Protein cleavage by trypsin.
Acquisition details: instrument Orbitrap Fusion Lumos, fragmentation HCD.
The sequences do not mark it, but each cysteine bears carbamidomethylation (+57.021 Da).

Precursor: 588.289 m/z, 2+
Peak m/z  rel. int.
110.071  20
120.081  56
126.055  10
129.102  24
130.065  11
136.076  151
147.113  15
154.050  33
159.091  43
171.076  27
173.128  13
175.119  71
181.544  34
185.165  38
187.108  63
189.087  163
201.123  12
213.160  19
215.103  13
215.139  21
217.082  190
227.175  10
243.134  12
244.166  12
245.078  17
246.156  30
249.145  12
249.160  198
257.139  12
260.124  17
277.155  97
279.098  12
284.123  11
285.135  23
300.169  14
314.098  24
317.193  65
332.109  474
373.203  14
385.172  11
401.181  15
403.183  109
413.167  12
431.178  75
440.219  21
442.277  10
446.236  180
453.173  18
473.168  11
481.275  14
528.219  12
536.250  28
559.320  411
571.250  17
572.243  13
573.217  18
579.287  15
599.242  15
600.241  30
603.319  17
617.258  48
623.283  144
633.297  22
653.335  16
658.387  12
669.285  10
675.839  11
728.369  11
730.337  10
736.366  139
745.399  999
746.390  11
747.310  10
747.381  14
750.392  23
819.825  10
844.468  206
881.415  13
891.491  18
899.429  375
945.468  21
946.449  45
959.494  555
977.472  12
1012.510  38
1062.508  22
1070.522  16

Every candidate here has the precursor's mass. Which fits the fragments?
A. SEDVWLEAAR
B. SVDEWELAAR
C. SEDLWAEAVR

A: SEDVWLEAAR. Matched ions (b and y): 14 for A, 9 for B and 5 for C.

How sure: 99%
Matched peaks: 745.40 y6, 959.49 y8, 332.11 b3, 559.32 y5, 844.47 y7, 217.08 b2, 446.24 y4, 189.09 a2, 403.18 a4, 431.18 b4, 175.12 y1, 317.19 y3, 187.11 DV-CO internal, 617.26 b5, 159.09 immonium W, 246.16 y2, 314.10 b3-H2O, 215.14 LE-CO internal, 245.08 ED internal, 1070.52 y9-H2O, 599.24 b5-H2O, 401.18 DVW internal, 579.29 p-H2O^2, 373.20 y6^2, 300.17 y3-NH3, 215.10 DV internal, 413.17 b4-H2O, 243.13 LE internal, 728.37 y6-NH3, 730.34 b6